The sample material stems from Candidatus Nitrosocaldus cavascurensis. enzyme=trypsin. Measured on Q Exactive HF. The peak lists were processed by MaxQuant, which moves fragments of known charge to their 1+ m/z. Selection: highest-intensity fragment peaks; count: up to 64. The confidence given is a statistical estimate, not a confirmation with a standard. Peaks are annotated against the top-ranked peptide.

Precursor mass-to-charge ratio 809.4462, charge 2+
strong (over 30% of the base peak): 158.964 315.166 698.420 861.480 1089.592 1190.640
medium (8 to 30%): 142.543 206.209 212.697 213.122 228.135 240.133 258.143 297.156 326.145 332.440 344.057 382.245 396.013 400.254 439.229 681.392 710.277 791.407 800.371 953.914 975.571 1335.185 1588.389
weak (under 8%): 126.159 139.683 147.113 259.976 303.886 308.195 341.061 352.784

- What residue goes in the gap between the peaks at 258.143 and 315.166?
  The residue matching the gap of 57.023 is glycine (G), residue mass 57.021.

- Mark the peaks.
  147.113	y1
698.420	y6
861.480	y7
1089.592	y9
1190.640	y10
258.143	b3
315.166	b4
681.392	y6-NH3
240.133	b3-H2O
297.156	b4-H2O
228.135	internal NI
326.145	internal PNN
439.229	internal PNNI

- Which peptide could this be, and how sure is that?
  * GSLGITDIYPNNILK (99%)